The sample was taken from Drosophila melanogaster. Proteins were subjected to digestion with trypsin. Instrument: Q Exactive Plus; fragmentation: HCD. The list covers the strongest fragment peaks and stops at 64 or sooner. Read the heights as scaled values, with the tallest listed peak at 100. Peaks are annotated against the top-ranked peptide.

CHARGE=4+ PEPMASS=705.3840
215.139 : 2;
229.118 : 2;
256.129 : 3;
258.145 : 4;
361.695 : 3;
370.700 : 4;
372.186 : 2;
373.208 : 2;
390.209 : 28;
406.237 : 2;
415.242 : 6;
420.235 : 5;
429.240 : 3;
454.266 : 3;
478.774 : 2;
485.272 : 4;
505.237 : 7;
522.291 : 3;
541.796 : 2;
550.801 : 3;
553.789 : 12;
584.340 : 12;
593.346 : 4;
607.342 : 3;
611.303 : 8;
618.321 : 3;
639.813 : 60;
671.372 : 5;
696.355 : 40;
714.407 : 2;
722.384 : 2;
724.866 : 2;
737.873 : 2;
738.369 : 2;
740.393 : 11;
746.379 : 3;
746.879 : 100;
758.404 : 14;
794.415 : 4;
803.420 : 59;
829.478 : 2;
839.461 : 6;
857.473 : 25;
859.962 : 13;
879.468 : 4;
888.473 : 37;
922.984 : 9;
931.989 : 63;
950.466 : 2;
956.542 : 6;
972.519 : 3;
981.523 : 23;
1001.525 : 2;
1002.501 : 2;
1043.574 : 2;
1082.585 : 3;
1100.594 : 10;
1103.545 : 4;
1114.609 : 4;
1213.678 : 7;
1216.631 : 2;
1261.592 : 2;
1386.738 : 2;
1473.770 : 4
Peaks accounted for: 390.21 y(4); 505.24 y(5); 618.32 y(6); 746.38 y(8); 950.47 y(10); 553.79 y(11)^2+; 611.30 y(12)^2+; 639.81 y(13)^2+; 696.36 y(14)^2+; 746.88 y(15)^2+; 803.42 y(16)^2+; 859.96 y(17)^2+; 888.47 y(18)^2+; 931.99 y(19)^2+; 981.52 y(20)^2+; 372.19 b(4); 485.27 b(5); 584.34 b(6); 671.37 b(7); 758.40 b(8); 857.47 b(9); 429.24 b(9)^2+; 956.54 b(10); 478.77 b(10)^2+; 1043.57 b(11); 522.29 b(11)^2+; 1100.59 b(12); 550.80 b(12)^2+; 1213.68 b(13); 607.34 b(13)^2+; 714.41 b(15)^2+; 1261.59 y(13)-17; 737.87 y(15)-18^2+; 738.37 y(15)-17^2+; 794.42 y(16)-18^2+; 879.47 y(18)-18^2+; 922.98 y(19)-18^2+; 972.52 y(20)-18^2+; 740.39 b(8)-18; 370.70 b(8)-18^2+; 839.46 b(9)-18; 420.24 b(9)-18^2+; 1082.59 b(12)-18; 541.80 b(12)-18^2+; 829.48 a(9); 215.14 internal-LT; 229.12 internal-DL; 258.15 internal-SGL; 373.21 internal-VSSV
Peptide call: AGKDLVSSVVSGLLTIGDRFGGALDGSAR (confidence 99%)
Precursor mass error: +3.0 ppm | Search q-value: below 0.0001